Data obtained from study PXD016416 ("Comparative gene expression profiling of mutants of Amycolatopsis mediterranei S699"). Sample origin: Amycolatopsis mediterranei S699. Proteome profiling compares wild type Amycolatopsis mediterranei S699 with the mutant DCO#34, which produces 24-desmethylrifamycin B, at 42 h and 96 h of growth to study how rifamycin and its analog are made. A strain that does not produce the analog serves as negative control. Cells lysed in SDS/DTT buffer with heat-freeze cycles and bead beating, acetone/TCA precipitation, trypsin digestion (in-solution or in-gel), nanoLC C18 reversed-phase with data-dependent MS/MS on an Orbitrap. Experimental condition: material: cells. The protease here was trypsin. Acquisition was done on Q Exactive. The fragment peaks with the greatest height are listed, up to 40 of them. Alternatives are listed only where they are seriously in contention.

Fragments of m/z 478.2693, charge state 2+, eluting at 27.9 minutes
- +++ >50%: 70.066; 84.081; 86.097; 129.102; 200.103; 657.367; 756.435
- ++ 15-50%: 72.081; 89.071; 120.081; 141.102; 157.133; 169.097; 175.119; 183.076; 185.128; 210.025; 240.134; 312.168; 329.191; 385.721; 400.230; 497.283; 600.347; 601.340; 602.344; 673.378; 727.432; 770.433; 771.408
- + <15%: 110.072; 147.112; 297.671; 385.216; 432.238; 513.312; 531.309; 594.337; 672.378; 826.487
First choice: AQVGSLAPGR [almost certain]
Formula: C40H70N14O13; Precursor mass error: -0.7 ppm; Explained intensity: 58%; Bonds covered: 7 of 9; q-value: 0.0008; Protein: Integral membrane protein MviN (RAM_47945, A0A9R0UEC5); Location: 18-27
Annotated peaks: 70.066 immonium P, 200.103 b2, 657.367 y7, 756.435 y8, 86.097 immonium L/I, 183.076 b2-NH3, 72.081 immonium V, 169.097 internal AP, 141.102 internal AP-CO, 329.191 y3, 400.230 y4, 175.119 y1, 157.133 internal LA-CO, 185.128 internal LA, 312.168 y3-NH3, 600.347 y6, 513.312 y5